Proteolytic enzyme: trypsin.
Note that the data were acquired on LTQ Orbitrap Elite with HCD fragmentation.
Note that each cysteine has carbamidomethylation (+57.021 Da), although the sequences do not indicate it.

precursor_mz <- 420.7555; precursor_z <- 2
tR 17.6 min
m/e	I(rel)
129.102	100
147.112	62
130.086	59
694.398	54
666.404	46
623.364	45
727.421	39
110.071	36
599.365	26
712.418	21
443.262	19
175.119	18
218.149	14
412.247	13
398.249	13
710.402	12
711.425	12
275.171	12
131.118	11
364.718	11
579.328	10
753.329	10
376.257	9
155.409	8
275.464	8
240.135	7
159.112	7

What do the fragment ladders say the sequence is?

Precursor (2+) at m/z 420.7555: neutral mass 839.496 Da.

y series, read from the C-terminus, starting from water plus a proton (19.018):
y1 147.112: +128.094 = K
y2 218.149: +71.037 = A
y3 275.171: +57.022 = G
y5 443.262: +168.091 = a mass that would fit A + P
y6 599.365: +156.103 = R
y7 727.421: +128.056 = Q
How far from the last y ion to MH+? 113.08 = L/I

b series, read from the N-terminus, starting from a proton (1.007):
b? 398.249: +397.242 = residues not identified by this step
b? 623.364: +225.115 = a mass that would fit P + Q
b? 694.398: +71.034 = A
Mass difference, last b ion to MH+ minus H2O: 128.10 = K

Combined: LQR[168.091 Da]GAK. These steps give only the mass of each gap. Mass does not tell L from I, so L stands for either.

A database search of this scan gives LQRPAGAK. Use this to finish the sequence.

PA accounts for the 168.091 gap (calc. 168.090).
Its calculated mass is 839.498 Da, and the precursor gives 839.496.

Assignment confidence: very strong, 99%
Labelled peaks: 147.112 -> y1 | 218.149 -> y2 | 275.171 -> y3 | 443.262 -> y5 | 599.365 -> y6 | 727.421 -> y7 | 398.249 -> b3 | 623.364 -> b6 | 694.398 -> b7 | 129.102 -> y1-H2O | 130.086 -> y1-NH3 | 710.402 -> y7-NH3 | 666.404 -> a7 | 412.247 -> parent-NH3++